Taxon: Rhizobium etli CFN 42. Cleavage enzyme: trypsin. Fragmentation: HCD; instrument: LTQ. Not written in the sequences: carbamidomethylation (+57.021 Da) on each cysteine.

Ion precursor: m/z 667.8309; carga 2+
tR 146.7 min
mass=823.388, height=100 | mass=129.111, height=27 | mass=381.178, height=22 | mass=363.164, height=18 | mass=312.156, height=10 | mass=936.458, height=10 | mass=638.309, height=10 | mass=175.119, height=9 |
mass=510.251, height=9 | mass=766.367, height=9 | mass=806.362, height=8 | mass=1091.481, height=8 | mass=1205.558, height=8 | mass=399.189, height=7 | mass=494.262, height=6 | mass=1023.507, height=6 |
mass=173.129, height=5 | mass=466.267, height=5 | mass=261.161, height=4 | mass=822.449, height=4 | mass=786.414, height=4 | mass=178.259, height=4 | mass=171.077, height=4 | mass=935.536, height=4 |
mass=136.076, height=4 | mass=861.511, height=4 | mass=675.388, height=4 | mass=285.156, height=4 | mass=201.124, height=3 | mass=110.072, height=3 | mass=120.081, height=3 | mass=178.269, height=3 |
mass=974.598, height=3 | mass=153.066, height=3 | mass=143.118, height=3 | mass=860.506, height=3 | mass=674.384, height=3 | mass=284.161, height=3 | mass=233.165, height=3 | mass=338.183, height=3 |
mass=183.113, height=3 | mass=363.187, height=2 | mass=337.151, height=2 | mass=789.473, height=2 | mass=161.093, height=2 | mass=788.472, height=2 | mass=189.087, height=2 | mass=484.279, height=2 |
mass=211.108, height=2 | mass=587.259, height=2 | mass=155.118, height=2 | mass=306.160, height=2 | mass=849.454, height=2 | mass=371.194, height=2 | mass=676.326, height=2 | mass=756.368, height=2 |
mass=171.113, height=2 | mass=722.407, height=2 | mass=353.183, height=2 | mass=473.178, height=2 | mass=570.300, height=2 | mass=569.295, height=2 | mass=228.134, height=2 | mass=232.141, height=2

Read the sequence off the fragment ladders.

A precursor at m/z 667.8309 with charge 2+ means a neutral mass of 1333.647 Da.

y series, read from the C-terminus, beginning at water plus a proton (19.018):
y1 175.119: +156.101 = R
y2 306.160: +131.041 = M
y4 510.251: +204.091 = a gap that could be F + G
y5 638.309: +128.058 = Q
y6 766.367: +128.058 = Q
y7 823.388: +57.021 = G
y9 1023.507: +200.119 = a gap that could be L/I + S, or T + V
The gap from the last y ion to the whole peptide (MH+) is 311.15, which corresponds to a gap, left open

Reading the b ions from the N-terminus, with a proton (1.007) as the start:
b 211.108: +210.101 = a gap, left open
b 312.156: +101.048 = T
b 399.189: +87.033 = S
b 569.295: +170.106 = a gap that could be A + V, or G + L/I

From b 399.189, y 823.388 and the neutral mass: 113.08 = L/I

Putting the steps together: [210.101]TSLGQQ[204.091]MR. This is not a full sequence. Any L could be I.

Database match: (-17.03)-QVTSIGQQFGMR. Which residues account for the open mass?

210.101 Da is (-17.03)-QV, whose residues add up to 210.100.
204.091 Da is FG, whose residues add up to 204.090.
Total: 1333.645 Da calculated, 1333.647 Da from the precursor.

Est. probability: 0.99
Peak annotations:
mz,ion
120.08,F immonium
143.12,int(IG-CO)
161.09,int(TS-CO)
171.08,int(TS-H2O)
171.11,int(IG)
173.13,int(VT-CO)
175.12,y1
183.11,a2
189.09,int(TS)
201.12,int(VT)
211.11,b2
284.16,a3
306.16,y2
312.16,b3
371.19,a4
381.18,b4-H2O
399.19,b4
494.26,b5-H2O
510.25,y4
569.30,b6
638.31,y5
766.37,y6
806.36,y7-NH3
823.39,y7
1023.51,y9